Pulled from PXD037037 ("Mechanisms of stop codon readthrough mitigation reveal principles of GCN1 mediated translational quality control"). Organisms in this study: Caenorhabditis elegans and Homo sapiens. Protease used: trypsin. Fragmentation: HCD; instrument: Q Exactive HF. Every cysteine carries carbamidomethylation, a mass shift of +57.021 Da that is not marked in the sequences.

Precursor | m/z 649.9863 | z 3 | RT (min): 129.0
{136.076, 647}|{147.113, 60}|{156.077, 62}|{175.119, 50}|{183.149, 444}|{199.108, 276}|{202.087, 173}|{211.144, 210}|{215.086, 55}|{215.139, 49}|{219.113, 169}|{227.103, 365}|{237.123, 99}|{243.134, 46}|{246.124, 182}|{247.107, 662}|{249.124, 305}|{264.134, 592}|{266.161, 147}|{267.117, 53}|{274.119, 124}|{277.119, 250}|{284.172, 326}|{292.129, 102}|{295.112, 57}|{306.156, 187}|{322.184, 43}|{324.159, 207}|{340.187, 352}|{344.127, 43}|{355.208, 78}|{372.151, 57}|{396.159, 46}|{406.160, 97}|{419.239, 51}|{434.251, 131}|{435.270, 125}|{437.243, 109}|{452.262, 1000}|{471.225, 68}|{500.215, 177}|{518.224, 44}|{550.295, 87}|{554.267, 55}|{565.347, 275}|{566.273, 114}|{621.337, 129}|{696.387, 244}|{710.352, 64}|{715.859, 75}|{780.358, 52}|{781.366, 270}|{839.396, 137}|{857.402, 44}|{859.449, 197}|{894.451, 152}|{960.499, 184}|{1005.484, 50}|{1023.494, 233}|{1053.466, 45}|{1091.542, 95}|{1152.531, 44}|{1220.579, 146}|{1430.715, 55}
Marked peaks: y1 147.113 | y2 284.172 | y3 355.208 | y4 452.262 | y5 565.347 | y6 696.387 | y7 859.449 | y8 960.499 | y9 1091.542 | y10 1220.579 | y12 1430.715 | y12^2+ 715.859 | b2 292.129 | b4 518.224 | b7 857.402 | y2-18 266.161 | y4-18 434.251 | y6-17^2+ 340.187 | b2-18 274.119 | b3-17 372.151 | b4-18 500.215 | b6-18 710.352 | b7-18 839.396 | a2 264.134 | PI-28 internal 183.149 | PE-28 internal 199.108 | PI internal 211.144 | IE-28 internal 215.139 | PE internal 227.103 | IE internal 243.134 | YM-28 internal 267.117 | YM internal 295.112 | PAH internal 306.156 | MTY internal 396.159 | LPAH internal 419.239 | PEPI internal 437.243 | PIEM internal 471.225 | immonium Y 136.076
Rank 1: QYPEPIEMTYMLPAHK
Confidence in the match: almost certain
Mods: none | Theoretical neutral mass: 1946.9270 Da | Matched intensity: 66% | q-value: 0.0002 | Taxon: Caenorhabditis elegans